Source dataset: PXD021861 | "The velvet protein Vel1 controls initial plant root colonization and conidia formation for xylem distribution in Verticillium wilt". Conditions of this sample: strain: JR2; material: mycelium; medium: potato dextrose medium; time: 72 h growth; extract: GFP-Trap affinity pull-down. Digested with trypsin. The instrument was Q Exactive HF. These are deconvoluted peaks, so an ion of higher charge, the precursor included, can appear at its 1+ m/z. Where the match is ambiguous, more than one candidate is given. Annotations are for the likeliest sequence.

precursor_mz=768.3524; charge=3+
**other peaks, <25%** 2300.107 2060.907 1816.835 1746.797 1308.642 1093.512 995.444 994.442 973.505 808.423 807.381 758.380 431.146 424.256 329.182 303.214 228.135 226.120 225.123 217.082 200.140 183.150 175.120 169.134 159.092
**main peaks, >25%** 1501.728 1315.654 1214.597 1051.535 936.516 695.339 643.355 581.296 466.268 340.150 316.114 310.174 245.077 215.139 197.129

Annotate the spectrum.
y2+ +YK at 310.174 | y4+ +GV at 466.268 | y5+ +N[Deamidated] at 581.296 | y6+ +N at 695.339 | y7+ +I at 808.423 | y8+ +K at 936.516 | y9+ +D at 1051.535 | y10+ +Y at 1214.597 | y11+ +T at 1315.654 | y12+ +W at 1501.728 | y15+ +ADE at 1816.835 | y17+ +DE at 2060.907 | y13-NH3++ at 807.381 | b2-H2O+ at 225.123 | b3-H2O+ at 340.150 | a2+ at 215.139 | int(IN-CO) at 200.140 | int(DE-CO) at 217.082 | int(IN) at 228.135 | int(DE) at 245.077 | int(DEA) at 316.114 | immonium W at 159.092

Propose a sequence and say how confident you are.
EIDEADEWTYDKINN[Deamidated]GVYK [0.99]

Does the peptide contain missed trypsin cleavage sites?
1, on the C-terminal side of K12.

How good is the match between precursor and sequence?
The m/z calculates to 768.3499, so the error is +3.3 ppm.

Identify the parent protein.
GST C-terminal domain-containing protein (BJF96_g2439, A0A2J8DIH4), residues 186 to 204.